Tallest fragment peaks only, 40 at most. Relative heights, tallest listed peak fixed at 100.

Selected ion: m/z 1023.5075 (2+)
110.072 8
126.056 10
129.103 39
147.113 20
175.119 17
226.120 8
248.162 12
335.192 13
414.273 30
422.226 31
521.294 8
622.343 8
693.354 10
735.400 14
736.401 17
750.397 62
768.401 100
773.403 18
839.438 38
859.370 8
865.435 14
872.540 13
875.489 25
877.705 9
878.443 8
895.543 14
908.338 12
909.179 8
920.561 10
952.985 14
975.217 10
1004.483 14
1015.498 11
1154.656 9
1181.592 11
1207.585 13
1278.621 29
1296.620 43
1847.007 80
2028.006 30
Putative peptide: RPVSGVGDAPGTSN[Deamidated]GATVSSTK
Probability correct: 90%
PTMs: deamidation on N14; Precursor error: -1.0 ppm; Matched intensity: 53%; Bond coverage: 10 of 21; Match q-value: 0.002; Species: Homo sapiens; Order taken from the database: R1-D8, P10-S13, G15-A16
Fragment annotation: 129.10 [y1-H2O] | 147.11 [y1] | 226.12 [APG internal] | 248.16 [y2] | 335.19 [y3] | 422.23 [y4] | 521.29 [y5] | 622.34 [y6] | 750.40 [y8] | 768.40 [b8] | 839.44 [b9] | 865.44 [y9] | 1181.59 [b13] | 1207.59 [y13] | 1278.62 [y14] | 1296.62 [b14]

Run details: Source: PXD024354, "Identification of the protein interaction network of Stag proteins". The sample originates from Homo sapiens. The digesting enzyme was trypsin. Spectrometer: Q Exactive. Peaks come from MaxQuant's processed lists, in which most multiply charged fragments are given as 1+.